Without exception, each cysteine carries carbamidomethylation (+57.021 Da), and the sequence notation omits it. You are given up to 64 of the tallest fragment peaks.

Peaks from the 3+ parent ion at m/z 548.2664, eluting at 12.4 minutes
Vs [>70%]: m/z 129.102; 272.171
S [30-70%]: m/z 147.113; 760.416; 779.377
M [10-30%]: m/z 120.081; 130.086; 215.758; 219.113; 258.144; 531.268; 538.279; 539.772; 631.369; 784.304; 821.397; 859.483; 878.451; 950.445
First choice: AMHNNSEVEEQVKK, 0.90
Modifications: none
Molecular formula: C67H111N21O25S
Monoisotopic mass: 1641.7781 Da
Precursor error: -0.4 ppm
Matched intensity: 48%
Bond coverage: 5 of 13
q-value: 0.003
Protein match: Leucine-rich PPR motif-containing protein, mitochondrial (A0A7M7LV84)
Species: Nasonia vitripennis
Observed mass: 1641.777 Da
Residues the ladder does not order: A1-N5, S6-E7, E10-K13
Fragment matches: y1-H2O+ 129.102; y1-NH3+ 130.086; y1+ 147.113; y9++ 538.279; y5+ 631.369; y6+ 760.416; b7+ 784.304; y7+ 859.483

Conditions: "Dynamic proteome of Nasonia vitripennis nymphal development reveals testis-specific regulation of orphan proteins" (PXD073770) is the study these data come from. The sample comes from Nasonia vitripennis. The proteins were cleaved with trypsin. Data were collected on Q Exactive HF.